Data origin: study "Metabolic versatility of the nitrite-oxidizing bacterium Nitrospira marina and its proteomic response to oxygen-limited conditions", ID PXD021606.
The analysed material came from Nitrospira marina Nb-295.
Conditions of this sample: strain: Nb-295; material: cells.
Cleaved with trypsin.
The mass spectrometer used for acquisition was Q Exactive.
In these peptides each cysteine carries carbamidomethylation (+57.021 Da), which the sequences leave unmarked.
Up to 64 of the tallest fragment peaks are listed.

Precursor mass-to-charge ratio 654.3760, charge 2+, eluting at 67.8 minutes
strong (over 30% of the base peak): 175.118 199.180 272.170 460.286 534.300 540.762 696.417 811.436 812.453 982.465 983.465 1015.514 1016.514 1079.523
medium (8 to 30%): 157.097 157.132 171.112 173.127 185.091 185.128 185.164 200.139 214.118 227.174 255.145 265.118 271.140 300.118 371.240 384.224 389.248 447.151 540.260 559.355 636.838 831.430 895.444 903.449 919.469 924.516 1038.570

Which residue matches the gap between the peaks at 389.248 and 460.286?
Gap of 71.038 observed, consistent with residue mass 71.037 for alanine (A).

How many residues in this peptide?
Length: 12 residues.

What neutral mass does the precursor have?
It is 1306.737 Da, since (m/z − 1.00728) × 2 gives that value.

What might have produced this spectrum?
LGVNIDHVATLR
Confidence: very strong

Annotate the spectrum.
175.118,y1 +R
389.248,y3 +TL
460.286,y4 +A
559.355,y5 +V
696.417,y6 +H
811.436,y7 +D
924.516,y8 +I
1038.570,y9 +N
171.112,b2 +LG
384.224,b4 +VN
371.240,y3-18
831.430,b8-17
271.140,internal GVN